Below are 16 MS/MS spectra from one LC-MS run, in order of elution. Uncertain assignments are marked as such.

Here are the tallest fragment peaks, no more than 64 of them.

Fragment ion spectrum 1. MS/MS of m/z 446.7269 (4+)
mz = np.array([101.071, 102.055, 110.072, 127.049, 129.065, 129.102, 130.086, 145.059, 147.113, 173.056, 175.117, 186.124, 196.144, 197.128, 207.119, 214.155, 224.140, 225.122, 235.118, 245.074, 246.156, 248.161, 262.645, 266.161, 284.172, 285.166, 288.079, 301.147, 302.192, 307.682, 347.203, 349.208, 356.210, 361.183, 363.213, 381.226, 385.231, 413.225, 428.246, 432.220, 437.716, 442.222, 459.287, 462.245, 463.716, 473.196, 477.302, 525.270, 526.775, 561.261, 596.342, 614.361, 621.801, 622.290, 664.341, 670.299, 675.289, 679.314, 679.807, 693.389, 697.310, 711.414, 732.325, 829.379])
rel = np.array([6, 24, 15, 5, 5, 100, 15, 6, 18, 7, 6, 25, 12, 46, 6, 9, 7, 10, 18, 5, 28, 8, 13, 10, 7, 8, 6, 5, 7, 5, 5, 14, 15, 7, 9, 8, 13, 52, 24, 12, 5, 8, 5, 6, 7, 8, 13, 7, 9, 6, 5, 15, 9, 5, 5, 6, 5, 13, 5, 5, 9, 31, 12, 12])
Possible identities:
- QLGKN(+0.98)GDEETPHKTTK	90%
Fragment ions:
101.071	a1
102.055	immonium E
110.072	immonium H
129.102	y1-H2O
130.086	y1-NH3
147.113	y1
214.155	a2
224.140	b2-H2O
225.122	b2-NH3
248.161	y2
262.645	b5-H2O²⁺
307.682	y5²⁺
347.203	y6-H2O²⁺
349.208	y3
356.210	y6²⁺
363.213	internal PHK
442.222	precursor-H2O⁴⁺
459.287	y4-H2O
477.302	y4
525.270	b5-NH3
526.775	y9-H2O²⁺
614.361	y5
621.801	y11²⁺
679.314	y12²⁺
697.310	b7-NH3
711.414	y6

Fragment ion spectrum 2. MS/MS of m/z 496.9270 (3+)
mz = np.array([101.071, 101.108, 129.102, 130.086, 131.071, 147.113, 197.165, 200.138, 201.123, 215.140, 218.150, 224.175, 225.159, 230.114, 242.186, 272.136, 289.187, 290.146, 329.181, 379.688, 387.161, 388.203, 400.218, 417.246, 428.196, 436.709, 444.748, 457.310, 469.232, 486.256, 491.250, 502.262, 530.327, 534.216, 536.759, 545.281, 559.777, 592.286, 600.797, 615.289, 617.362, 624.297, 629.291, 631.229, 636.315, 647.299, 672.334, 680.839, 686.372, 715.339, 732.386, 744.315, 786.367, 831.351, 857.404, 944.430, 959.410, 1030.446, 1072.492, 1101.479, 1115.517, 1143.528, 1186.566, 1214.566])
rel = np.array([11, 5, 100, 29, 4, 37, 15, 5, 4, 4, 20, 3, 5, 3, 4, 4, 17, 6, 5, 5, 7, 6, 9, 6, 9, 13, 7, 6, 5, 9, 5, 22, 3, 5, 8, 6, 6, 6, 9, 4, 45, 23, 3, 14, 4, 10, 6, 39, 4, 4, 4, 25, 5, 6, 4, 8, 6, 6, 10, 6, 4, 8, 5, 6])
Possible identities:
- KLEDDRN(+0.98)SLQAAK	90%
Fragment ions:
101.071	immonium Q
101.108	a1
129.102	y1-H2O
130.086	y1-NH3
147.113	y1
200.138	y2-H2O
201.123	y2-NH3
218.150	y2
224.175	b2-H2O
225.159	b2-NH3
242.186	b2
272.136	internal DR
289.187	y3
329.181	internal SLQ
387.161	internal DDR
400.218	y4-NH3
417.246	y4
428.196	b7-NH3²⁺
436.709	b7²⁺
444.748	y8²⁺
469.232	b4-NH3
486.256	b4
491.250	precursor-NH3³⁺
502.262	y9²⁺
530.327	y5
559.777	y10²⁺
592.286	b10-NH3²⁺
600.797	b10²⁺
615.289	y11-H2O²⁺
617.362	y6
624.297	y11²⁺
636.315	b11²⁺
680.839	y12²⁺
732.386	y7

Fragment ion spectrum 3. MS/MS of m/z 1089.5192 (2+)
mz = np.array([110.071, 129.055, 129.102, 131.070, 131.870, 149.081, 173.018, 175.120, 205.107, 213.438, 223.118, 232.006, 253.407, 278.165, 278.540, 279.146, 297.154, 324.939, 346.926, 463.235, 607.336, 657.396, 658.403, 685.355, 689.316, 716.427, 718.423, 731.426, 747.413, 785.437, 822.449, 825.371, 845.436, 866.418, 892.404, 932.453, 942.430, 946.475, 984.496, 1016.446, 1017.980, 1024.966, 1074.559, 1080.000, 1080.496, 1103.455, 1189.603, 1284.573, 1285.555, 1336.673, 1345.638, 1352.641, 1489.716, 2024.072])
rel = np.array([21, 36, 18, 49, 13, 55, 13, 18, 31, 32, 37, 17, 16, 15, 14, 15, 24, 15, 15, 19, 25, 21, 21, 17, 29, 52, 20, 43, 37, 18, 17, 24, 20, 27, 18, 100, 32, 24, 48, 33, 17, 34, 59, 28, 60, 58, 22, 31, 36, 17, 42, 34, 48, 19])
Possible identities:
- AATSDLEHYDKTRHEEFK selected as M+1	99%
Fragment ions:
110.071	immonium H
129.102	y1-H2O
689.316	y5
825.371	b8
845.436	y6
866.418	y13²⁺
942.430	b16²⁺
946.475	y7
1017.980	y16²⁺
1074.559	y8
1080.000	precursor-H2O²⁺
1080.496	precursor-NH3²⁺
1103.455	b10
1189.603	y9
1352.641	y10
1489.716	y11

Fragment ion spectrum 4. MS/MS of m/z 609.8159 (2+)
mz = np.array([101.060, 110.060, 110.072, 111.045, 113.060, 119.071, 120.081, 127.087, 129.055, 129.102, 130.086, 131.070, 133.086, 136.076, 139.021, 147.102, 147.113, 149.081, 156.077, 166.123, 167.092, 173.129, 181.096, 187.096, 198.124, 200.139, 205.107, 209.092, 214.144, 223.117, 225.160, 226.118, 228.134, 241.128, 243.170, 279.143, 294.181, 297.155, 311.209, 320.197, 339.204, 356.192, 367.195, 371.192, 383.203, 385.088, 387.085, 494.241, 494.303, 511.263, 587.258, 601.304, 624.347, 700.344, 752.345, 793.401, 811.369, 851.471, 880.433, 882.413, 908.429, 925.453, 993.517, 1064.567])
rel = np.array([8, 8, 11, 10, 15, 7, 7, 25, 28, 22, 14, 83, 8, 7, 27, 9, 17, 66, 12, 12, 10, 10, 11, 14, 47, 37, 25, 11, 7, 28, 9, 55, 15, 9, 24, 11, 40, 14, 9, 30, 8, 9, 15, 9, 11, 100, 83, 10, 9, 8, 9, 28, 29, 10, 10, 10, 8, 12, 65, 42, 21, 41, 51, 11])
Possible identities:
- (+26.02)-QAISMRPDFK	80%
Fragment ions:
120.081	immonium F
127.087	a1
129.102	y1-H2O
130.086	y1-NH3
147.113	y1
198.124	a2
209.092	b2-NH3
226.118	b2
294.181	y2
311.209	a3
339.204	b3
601.304	precursor-NH3²⁺
793.401	y6
880.433	y7
908.429	b8-NH3
925.453	b8
993.517	y8

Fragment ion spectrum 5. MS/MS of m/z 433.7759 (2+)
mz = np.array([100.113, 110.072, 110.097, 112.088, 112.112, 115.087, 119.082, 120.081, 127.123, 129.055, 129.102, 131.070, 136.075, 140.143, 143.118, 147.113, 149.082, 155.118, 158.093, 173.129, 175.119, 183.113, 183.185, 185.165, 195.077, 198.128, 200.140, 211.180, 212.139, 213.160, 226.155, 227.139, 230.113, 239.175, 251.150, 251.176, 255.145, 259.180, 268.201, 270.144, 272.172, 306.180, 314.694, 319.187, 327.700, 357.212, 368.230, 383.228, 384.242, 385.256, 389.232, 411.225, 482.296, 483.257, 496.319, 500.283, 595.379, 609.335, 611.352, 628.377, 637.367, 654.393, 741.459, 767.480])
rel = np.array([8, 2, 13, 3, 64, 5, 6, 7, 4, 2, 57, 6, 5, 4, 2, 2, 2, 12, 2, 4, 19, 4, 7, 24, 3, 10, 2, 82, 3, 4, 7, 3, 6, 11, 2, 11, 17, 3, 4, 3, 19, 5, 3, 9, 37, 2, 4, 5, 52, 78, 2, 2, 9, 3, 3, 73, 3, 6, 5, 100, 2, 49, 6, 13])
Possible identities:
- (+26.02)-VLKDLPR	30%
Fragment ions:
112.088	immonium R-NH3
158.093	y1-NH3
175.119	y1
211.180	a2
239.175	b2
255.145	y2-NH3
272.172	y2
306.180	y5-NH3²⁺
314.694	y5²⁺
357.212	internal LKD
368.230	y3-NH3
385.256	y3
482.296	b4
483.257	y4-NH3
500.283	y4
595.379	b5
611.352	y5-NH3
628.377	y5
741.459	y6

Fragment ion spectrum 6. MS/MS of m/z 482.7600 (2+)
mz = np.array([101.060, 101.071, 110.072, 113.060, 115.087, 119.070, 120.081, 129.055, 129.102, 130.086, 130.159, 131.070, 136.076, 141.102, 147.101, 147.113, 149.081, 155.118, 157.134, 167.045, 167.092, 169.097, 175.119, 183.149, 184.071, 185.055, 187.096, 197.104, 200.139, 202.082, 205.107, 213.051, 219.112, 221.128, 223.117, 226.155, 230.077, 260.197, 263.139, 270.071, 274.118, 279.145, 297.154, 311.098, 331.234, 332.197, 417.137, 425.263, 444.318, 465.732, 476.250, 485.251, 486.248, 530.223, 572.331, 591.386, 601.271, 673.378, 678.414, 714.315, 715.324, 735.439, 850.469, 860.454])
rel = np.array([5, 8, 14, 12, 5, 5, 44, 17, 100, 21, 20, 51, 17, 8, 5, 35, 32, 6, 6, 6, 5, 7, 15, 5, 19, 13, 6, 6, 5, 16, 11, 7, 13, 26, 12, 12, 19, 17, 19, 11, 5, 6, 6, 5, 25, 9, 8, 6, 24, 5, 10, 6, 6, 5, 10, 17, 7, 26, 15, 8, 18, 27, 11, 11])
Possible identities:
- NN(+0.98)GSFLAIK	95%
Fragment ions:
120.081	immonium F
129.102	y1-H2O
130.086	y1-NH3
147.113	y1
202.082	a2
213.051	b2-NH3
230.077	b2
260.197	y2
270.071	b3-NH3
331.234	y3
332.197	internal FLA
444.318	y4
591.386	y5
678.414	y6
735.439	y7
850.469	y8

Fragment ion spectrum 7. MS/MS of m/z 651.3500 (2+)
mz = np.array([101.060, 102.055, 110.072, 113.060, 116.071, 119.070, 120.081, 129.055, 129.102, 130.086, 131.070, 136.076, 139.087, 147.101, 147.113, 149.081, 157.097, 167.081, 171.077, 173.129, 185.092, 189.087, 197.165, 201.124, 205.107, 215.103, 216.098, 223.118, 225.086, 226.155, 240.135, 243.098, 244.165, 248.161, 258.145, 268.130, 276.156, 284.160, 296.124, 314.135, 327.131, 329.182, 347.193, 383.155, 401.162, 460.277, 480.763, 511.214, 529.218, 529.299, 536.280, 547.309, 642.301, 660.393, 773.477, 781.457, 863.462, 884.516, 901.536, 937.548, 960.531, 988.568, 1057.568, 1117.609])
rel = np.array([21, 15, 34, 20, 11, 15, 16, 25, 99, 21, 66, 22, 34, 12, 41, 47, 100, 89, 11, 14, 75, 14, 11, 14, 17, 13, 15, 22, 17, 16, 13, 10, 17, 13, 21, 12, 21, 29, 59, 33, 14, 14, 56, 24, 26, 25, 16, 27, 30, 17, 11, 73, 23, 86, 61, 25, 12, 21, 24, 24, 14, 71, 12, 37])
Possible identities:
- (+26.02)-ASESQILSIAEK	90%
Fragment ions:
102.055	immonium E
129.102	y1-H2O
130.086	y1-NH3
147.113	y1
157.097	a2
167.081	b2-H2O
173.129	internal LS-CO
185.092	b2
201.124	internal LS
216.098	internal SQ
258.145	y2-H2O
276.156	y2
296.124	b3-H2O
314.135	b3
329.182	y3-H2O
347.193	y3
383.155	b4-H2O
460.277	y4
511.214	b5-H2O
529.299	y5-H2O
547.309	y5
660.393	y6
773.477	y7
884.516	y8-NH3
901.536	y8
988.568	y9
1117.609	y10

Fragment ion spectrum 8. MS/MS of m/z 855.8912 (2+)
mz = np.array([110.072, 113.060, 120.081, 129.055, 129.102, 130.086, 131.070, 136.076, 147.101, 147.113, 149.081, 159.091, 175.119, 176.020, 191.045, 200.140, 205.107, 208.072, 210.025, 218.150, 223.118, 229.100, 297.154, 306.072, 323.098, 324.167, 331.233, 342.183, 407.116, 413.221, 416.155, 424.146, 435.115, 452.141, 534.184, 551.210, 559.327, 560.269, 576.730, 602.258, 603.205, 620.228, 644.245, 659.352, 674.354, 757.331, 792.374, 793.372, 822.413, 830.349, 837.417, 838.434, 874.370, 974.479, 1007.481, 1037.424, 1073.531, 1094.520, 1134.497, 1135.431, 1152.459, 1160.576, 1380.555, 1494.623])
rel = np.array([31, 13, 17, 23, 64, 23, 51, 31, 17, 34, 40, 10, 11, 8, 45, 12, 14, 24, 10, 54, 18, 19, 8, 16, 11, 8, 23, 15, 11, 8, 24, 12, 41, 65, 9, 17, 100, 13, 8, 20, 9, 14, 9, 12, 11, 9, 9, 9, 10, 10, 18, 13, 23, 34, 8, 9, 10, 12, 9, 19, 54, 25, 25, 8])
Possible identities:
- QGDEVSVHYDPMIAK plus a sodium ion in place of a proton (+21.982 Da), site not determined	90%
Fragment ions:
110.072	immonium H
129.102	y1-H2O
130.086	y1-NH3
136.076	immonium Y
147.113	y1
200.140	y2-H2O
218.150	y2
229.100	internal PM
306.072	b3-NH3
323.098	b3
324.167	internal SVH
331.233	y3
342.183	internal PMI
413.221	internal PMIA
416.155	internal HYD
424.146	a4
435.115	b4-NH3
452.141	b4
534.184	b5-NH3
551.210	b5
559.327	y5
576.730	b10²⁺
620.228	b6-H2O
674.354	y6
837.417	y7
874.370	b8
974.479	y8
1037.424	b9
1073.531	y9
1135.431	b10-NH3
1152.459	b10
1160.576	y10
1380.555	b12

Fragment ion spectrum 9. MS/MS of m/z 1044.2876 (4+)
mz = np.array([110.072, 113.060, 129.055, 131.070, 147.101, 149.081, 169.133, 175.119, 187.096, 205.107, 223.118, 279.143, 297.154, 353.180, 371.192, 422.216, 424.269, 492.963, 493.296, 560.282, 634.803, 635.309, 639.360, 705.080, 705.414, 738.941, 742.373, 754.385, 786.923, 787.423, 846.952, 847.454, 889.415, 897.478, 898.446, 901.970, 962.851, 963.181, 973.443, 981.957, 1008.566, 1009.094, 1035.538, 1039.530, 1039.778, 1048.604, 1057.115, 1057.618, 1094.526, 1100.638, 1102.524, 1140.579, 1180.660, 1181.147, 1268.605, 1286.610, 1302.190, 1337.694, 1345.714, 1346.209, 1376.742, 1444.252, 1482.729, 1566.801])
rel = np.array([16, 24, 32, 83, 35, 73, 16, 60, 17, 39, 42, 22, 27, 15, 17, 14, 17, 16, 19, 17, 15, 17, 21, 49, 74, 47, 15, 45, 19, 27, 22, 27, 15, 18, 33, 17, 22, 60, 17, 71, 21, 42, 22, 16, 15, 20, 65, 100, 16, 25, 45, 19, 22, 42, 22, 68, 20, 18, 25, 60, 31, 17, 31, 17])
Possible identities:
- RGPLSQN(+0.98)GSFGPSPVSGGEC(+57.02)SPPLTVEPPVRPLSATLNRR selected as M+2	90%
Fragment ions:
175.119	y1
371.192	internal SPVS
424.269	b4
492.963	y13³⁺
493.296	b5-H2O
634.803	b13-H2O²⁺
635.309	b13-NH3²⁺
639.360	b6
705.080	y19³⁺
705.414	y19³⁺ iso1
738.941	y13²⁺
754.385	b7
787.423	y21³⁺
897.478	y25³⁺
898.446	b9
962.851	y27³⁺
963.181	y27³⁺ iso1
1039.530	precursor-NH3⁴⁺
1039.778	precursor-NH3⁴⁺ iso1
1048.604	y19-NH3²⁺
1057.115	y19²⁺
1057.618	y19²⁺ iso1
1100.638	y20²⁺
1102.524	b11
1180.660	y21²⁺
1268.605	b13-H2O
1286.610	b13
1302.190	y24²⁺
1345.714	y25²⁺
1346.209	y25²⁺ iso1
1482.729	b15

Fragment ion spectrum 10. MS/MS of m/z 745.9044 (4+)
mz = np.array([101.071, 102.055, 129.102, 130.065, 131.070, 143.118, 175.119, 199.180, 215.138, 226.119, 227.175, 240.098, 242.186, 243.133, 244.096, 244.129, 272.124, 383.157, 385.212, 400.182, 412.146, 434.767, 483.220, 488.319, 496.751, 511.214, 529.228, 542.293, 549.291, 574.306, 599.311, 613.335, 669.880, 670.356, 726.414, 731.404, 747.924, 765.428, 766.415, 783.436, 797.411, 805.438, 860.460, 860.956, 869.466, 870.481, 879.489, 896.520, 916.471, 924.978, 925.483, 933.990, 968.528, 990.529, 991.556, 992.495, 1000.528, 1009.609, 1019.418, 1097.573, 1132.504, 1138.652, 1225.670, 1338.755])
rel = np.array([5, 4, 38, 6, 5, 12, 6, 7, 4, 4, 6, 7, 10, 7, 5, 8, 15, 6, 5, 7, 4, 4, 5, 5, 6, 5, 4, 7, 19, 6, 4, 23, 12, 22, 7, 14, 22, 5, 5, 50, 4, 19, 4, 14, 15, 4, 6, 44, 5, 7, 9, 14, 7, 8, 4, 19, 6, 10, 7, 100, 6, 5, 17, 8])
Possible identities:
- FKPTLSQQQKSPEQQETVLDGN(-17.03)LIIR	35%
Fragment ions:
101.071	immonium Q
102.055	immonium E
175.119	y1
383.157	internal LDGN(-17.03)
483.220	internal PEQQ
765.428	y7-H2O
766.415	y7-NH3
783.436	y7
797.411	y14-NH3²⁺
879.489	y8-NH3
896.520	y8
1225.670	y11

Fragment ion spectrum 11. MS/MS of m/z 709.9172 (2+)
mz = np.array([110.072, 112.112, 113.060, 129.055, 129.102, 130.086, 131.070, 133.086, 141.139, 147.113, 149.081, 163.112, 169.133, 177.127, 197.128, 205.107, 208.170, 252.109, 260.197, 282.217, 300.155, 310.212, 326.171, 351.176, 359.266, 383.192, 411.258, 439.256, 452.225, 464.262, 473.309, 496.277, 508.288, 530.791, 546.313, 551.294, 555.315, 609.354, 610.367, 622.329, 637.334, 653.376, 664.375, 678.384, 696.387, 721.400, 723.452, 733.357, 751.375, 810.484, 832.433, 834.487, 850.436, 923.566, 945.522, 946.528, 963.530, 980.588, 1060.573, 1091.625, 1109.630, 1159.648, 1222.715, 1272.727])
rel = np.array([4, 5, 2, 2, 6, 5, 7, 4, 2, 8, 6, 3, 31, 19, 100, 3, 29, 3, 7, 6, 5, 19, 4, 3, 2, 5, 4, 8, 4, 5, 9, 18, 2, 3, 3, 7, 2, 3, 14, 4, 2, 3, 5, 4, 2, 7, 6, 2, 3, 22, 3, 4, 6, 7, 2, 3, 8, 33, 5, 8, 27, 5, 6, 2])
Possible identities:
- (+26.02)-LGIEGLSLHNVLK	80%
Fragment ions:
110.072	immonium H
112.112	a1
129.102	y1-H2O
130.086	y1-NH3
147.113	y1
169.133	a2
197.128	b2
252.109	internal HN
260.197	y2
282.217	a3
300.155	internal GIE
310.212	b3
351.176	internal HNV
359.266	y3
411.258	a4
439.256	b4
452.225	internal SLHN
464.262	internal LHNV
473.309	y4
496.277	b5
530.791	b10²⁺
546.313	y10-H2O²⁺
555.315	y10²⁺
609.354	b6
610.367	y5
678.384	b7-H2O
696.387	b7
723.452	y6
810.484	y7
923.566	y8
946.528	b9
980.588	y9
1060.573	b10
1091.625	y10-H2O
1109.630	y10
1159.648	b11
1222.715	y11
1272.727	b12

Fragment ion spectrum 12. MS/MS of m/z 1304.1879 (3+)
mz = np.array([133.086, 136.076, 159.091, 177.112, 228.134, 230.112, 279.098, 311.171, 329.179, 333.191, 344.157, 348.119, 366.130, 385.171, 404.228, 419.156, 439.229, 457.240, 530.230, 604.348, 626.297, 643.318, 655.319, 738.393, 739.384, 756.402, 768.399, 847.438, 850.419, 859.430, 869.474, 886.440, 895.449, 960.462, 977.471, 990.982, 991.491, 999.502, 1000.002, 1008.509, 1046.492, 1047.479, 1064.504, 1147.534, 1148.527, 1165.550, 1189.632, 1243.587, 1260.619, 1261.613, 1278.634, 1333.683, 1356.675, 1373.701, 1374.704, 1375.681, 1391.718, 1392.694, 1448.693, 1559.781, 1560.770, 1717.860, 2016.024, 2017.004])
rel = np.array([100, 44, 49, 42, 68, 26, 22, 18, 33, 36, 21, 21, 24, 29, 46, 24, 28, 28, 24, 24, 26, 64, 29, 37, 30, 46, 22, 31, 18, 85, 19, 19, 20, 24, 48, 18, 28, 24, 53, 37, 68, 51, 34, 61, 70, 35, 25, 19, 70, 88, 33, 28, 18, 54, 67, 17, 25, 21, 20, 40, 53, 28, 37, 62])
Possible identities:
- MDAC(+57.02)C(+57.02)C(+57.02)AVGAAWGTEC(+57.02)EEC(+57.02)PKP(+15.99)GTKEYETLC(+57.02)PR selected as M+1	25%
- M(+15.99)DAC(+57.02)C(+57.02)C(+57.02)AVGAAWGTEC(+57.02)EEC(+57.02)PKPGTKEYETLC(+57.02)PR selected as M+1	15%
- MDAC(+57.02)C(+57.02)C(+57.02)AVGAAW(+15.99)GTEC(+57.02)EEC(+57.02)PKPGTKEYETLC(+57.02)PR selected as M+1	15%
Too few site-determining ions to place the modification firmly.
Fragment ions for the leading candidate:
136.076	immonium Y
159.091	immonium W
1046.492	y17-H2O²⁺
1278.634	y10-H2O
1448.693	y12-H2O

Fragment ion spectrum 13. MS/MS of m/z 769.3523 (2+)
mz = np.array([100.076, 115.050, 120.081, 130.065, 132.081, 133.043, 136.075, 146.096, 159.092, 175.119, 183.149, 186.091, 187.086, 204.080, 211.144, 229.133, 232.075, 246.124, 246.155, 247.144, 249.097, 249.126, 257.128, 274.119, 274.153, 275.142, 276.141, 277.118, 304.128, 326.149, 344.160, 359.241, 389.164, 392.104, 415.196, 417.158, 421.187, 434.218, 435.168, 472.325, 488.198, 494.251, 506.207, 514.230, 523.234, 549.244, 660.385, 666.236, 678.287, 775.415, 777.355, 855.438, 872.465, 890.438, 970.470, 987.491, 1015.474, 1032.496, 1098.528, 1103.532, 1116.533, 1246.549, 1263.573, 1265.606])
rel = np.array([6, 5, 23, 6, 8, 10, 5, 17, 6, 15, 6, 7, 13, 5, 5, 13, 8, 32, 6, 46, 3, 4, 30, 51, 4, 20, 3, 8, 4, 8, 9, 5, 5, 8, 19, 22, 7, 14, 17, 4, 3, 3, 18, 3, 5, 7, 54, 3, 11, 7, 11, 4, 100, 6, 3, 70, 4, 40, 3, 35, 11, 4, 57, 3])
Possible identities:
- (+26.02)-FTC(+57.02)AC(+57.02)PDGMLLAR	80%
Fragment ions:
120.081	immonium F
133.043	immonium C(cam)
146.096	a1
175.119	y1
204.080	internal C(+57.02)A-CO
232.075	internal C(+57.02)A
246.155	y2
247.144	a2
257.128	b2-H2O
275.142	b2
359.241	y3
392.104	internal C(+57.02)AC(+57.02)
417.158	b3-H2O
435.168	b3
472.325	y4
488.198	b4-H2O
506.207	b4
514.230	internal PDGML
660.385	y6
666.236	b5
775.415	y7
855.438	y8-NH3
872.465	y8
1015.474	y9-NH3
1032.496	y9
1103.532	y10
1246.549	y11-NH3
1263.573	y11

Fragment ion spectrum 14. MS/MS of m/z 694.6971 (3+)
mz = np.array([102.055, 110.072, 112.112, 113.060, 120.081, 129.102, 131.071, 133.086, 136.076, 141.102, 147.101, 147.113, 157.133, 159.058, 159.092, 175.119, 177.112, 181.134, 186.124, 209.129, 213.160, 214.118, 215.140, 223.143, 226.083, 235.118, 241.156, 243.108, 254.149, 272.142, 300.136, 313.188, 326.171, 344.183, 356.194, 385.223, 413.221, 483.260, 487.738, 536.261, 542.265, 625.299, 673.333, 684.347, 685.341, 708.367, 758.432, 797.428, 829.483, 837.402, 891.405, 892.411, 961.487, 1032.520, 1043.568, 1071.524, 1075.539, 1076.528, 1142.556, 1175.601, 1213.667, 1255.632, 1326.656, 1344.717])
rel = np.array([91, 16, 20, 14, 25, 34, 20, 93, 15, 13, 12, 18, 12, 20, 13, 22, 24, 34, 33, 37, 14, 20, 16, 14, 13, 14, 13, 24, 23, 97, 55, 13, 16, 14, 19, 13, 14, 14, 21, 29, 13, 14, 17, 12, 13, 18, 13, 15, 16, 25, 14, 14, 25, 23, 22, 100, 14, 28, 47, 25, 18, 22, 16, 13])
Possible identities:
- (+26.02)-C(+57.02)LLETLALAPHEEYIQR	90%
Fragment ions:
102.055	immonium E
110.072	immonium H
136.076	immonium Y
159.058	a1
175.119	y1
272.142	a2
300.136	b2
326.171	internal LET-H2O
344.183	internal LET
385.223	a3
413.221	b3
487.738	y7²⁺
536.261	y8²⁺
542.265	b4
625.299	b5-H2O
708.367	y5
837.402	y6
1071.524	y8
1142.556	y9
1255.632	y10
1326.656	y11

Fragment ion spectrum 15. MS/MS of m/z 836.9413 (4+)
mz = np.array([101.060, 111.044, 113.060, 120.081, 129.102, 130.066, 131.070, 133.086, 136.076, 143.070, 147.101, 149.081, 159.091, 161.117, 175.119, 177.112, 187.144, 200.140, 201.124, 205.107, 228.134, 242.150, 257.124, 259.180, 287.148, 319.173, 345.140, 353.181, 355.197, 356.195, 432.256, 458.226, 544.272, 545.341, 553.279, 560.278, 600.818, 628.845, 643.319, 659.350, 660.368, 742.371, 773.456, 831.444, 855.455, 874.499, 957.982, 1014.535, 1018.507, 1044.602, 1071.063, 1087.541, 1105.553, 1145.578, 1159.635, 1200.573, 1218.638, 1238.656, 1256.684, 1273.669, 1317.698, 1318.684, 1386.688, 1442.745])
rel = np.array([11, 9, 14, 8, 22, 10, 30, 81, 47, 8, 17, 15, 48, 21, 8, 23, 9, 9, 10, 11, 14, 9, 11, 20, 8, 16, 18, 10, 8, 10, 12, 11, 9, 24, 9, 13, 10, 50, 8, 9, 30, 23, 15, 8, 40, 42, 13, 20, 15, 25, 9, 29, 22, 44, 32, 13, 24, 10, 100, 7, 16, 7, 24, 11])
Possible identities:
- KGGLN(+0.98)GVDIYSLVTENIQWPNGITLDLLSGR selected as M+1	90%
Fragment ions:
136.076	immonium Y
159.091	immonium W
175.119	y1
228.134	internal GGL
319.173	y3
345.140	internal TEN
356.195	internal NIQ
432.256	y4
458.226	internal TENI
544.272	b11-H2O²⁺
545.341	y5
553.279	b11²⁺
600.818	b12-H2O²⁺
659.350	b13²⁺
660.368	y6
742.371	b8
773.456	y7
855.455	b9
874.499	y8
1044.602	y10
1087.541	b11-H2O
1105.553	b11
1218.638	b12
1317.698	b13

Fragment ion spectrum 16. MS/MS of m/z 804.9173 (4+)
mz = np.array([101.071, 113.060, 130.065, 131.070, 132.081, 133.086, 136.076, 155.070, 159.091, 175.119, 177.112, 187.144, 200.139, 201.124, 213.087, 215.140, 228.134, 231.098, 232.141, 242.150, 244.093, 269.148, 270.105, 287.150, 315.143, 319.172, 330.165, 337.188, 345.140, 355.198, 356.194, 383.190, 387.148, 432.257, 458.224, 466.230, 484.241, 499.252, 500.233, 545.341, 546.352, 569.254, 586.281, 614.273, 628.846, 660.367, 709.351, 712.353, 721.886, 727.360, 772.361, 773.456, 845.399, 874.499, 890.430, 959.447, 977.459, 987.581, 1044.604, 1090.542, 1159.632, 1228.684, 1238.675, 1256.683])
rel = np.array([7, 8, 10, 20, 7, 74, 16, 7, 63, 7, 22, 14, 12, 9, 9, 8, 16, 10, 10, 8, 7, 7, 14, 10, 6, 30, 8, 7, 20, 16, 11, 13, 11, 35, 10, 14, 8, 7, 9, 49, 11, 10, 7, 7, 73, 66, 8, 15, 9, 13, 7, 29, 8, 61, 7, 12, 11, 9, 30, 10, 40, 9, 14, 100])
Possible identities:
- GGLN(+0.98)GVDIYSLVTENIQWPNGITLDLLSGR selected as M+1	85%
Fragment ions:
101.071	immonium Q
136.076	immonium Y
159.091	immonium W
175.119	y1
187.144	internal IT-CO
200.139	a3
201.124	internal SL
213.087	internal TE-H2O
215.140	internal IT
228.134	b3
231.098	internal TE
232.141	y2
242.150	internal IQ
244.093	internal EN
287.150	internal QW-CO
315.143	internal QW
319.172	y3
330.165	internal VTE
345.140	internal TEN
356.194	internal NIQ
387.148	internal N(+0.98)GVD
432.257	y4
458.224	internal TENI
499.252	b6
545.341	y5
586.281	a7
614.273	b7
660.367	y6
709.351	b8-H2O
727.360	b8
773.456	y7
874.499	y8
890.430	b9
959.447	b10-H2O
977.459	b10
987.581	y9
1044.604	y10
1090.542	b11
1238.675	y12-NH3

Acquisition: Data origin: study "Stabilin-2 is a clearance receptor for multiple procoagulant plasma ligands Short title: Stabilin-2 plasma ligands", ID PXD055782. Sample from Homo sapiens. The study looks for plasma proteins cleared by the receptor stabilin-2, whose damaging variants are linked to venous thrombosis. Cells stably expressing stabilin-2 fused to TurboID were incubated with human plasma and biotin. Biotinylated proteins from endocytic vesicles were purified on streptavidin and identified by mass spectrometry to find stabilin-2 specific ligands. Conditions of this sample: material: cultured cells incubated with human plasma; treatment: human plasma and biotin (TurboID proximity labeling); extract: streptavidin pull-down of biotinylated proteins. Cleaved with trypsin. MS2 spectra: HCD, acquired on Q Exactive.